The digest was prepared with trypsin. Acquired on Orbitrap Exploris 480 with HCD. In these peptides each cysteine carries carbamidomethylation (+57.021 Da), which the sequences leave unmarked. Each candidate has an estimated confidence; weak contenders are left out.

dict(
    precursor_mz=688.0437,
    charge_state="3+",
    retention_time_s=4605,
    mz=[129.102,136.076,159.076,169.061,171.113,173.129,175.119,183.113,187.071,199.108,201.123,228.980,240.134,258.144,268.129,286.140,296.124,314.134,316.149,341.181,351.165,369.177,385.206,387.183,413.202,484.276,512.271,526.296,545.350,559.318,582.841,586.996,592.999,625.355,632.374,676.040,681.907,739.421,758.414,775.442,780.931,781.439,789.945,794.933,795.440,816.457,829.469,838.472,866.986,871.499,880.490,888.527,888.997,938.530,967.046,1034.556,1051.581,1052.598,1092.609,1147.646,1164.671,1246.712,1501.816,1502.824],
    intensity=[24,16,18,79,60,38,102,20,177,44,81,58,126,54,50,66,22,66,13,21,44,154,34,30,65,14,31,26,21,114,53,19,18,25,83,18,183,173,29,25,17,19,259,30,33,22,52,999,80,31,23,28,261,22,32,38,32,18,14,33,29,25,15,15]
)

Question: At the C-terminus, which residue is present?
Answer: Arginine (R)

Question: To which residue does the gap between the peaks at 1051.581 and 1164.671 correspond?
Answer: Measured gap 113.090 versus residue mass 113.084: a match to leucine or isoleucine (L/I).

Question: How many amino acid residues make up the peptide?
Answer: 18 residues long.

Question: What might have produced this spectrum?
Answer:
* EGVTPTDVVLYITETLRR 99%

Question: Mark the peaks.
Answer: 136.076: imm(Y), 159.076: a2, 169.061: b2-H2O, 171.113: int(TP-CO), 173.129: int(VT-CO), 175.119: y1, 183.113: int(VT-H2O), 187.071: b2, 199.108: int(TP), 201.123: int(VT), 258.144: a3, 268.129: b3-H2O, 286.140: b3, 296.124: int(PTD-H2O), 314.134: int(PTD), 316.149: int(TDV), 369.177: b4-H2O, 387.183: b4, 413.202: int(PTDV), 512.271: int(PTDVV), 526.296: y8²⁺, 545.350: y4, 582.841: y9²⁺, 592.999: y15³⁺, 625.355: int(PTDVVL), 632.374: y10²⁺, 681.907: y11²⁺, 739.421: y12²⁺, 758.414: y6-NH3, 775.442: y6, 781.439: y13-NH3²⁺, 789.945: y13²⁺, 829.469: y14-H2O²⁺, 838.472: y14²⁺, 871.499: y7-NH3, 880.490: y15-NH3²⁺, 888.527: y7, 888.997: y15²⁺, 938.530: y16²⁺, 967.046: y17²⁺, 1034.556: y8-NH3, 1051.581: y8, 1147.646: y9-NH3, 1164.671: y9, 1246.712: y10-NH3